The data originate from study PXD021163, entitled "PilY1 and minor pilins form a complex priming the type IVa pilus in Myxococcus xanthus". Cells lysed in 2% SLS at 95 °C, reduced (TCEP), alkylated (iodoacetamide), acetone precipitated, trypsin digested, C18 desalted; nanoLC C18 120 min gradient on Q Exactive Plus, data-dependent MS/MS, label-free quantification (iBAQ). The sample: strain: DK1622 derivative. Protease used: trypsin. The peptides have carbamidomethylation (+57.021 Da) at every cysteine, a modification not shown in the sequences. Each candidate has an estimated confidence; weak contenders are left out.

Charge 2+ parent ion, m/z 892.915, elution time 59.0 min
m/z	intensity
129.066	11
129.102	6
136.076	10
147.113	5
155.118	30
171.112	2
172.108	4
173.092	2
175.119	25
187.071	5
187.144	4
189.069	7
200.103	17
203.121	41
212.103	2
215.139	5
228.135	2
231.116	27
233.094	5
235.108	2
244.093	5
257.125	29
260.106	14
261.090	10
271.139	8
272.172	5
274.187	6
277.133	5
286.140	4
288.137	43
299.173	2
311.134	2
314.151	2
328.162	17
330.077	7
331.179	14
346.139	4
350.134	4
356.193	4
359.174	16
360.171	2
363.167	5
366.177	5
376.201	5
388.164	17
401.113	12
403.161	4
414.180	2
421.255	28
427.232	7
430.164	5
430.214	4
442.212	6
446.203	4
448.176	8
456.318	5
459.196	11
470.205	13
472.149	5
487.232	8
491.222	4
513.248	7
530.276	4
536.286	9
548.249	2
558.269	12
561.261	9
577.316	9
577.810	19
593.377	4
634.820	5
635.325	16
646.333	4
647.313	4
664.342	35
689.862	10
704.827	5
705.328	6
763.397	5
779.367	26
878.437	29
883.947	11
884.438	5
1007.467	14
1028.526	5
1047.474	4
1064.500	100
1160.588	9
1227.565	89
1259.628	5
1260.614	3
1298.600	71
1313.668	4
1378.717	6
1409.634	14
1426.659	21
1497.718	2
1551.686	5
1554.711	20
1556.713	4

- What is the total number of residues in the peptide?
  Number of residues: 16.

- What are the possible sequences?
  - VMGAQAYGEVDQDFVR (prob. 0.99)

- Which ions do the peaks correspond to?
  175.119 y1
274.187 y2
421.255 y3
536.286 y4
664.342 y5
779.367 y6
878.437 y7
1064.500 y9
1227.565 y10
1298.600 y11
1426.659 y12
1554.711 y14
231.116 b2
288.137 b3
359.174 b4
487.232 b5
558.269 b6
646.333 y5-H2O
647.313 y5-NH3
1047.474 y9-NH3
1409.634 y12-NH3
704.827 y12-H2O++
470.205 b5-NH3
203.121 a2
331.179 a4
530.276 a6
129.066 int GA
172.108 int AQ-CO
187.071 int GE
189.069 int MG
200.103 int AQ
235.108 int AY
244.093 int DQ
257.125 int GAQ
260.106 int MGA
271.139 int AQA
286.140 int GEV
328.162 int GAQA
350.134 int YGE
363.167 int QAY
388.164 int MGAQ
136.076 imm Y
705.328 y12-H2O++ isotope

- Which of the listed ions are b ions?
  b2, b3, b4, b5 and b6.

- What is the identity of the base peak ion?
  Identity of m/z 1064.500: y9 - the last 9 residues (GEVDQDFVR), charge 1+.

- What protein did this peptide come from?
  Carbamoyltransferase family protein (MXAN_1288, Q1DCS8), residues 190 to 205.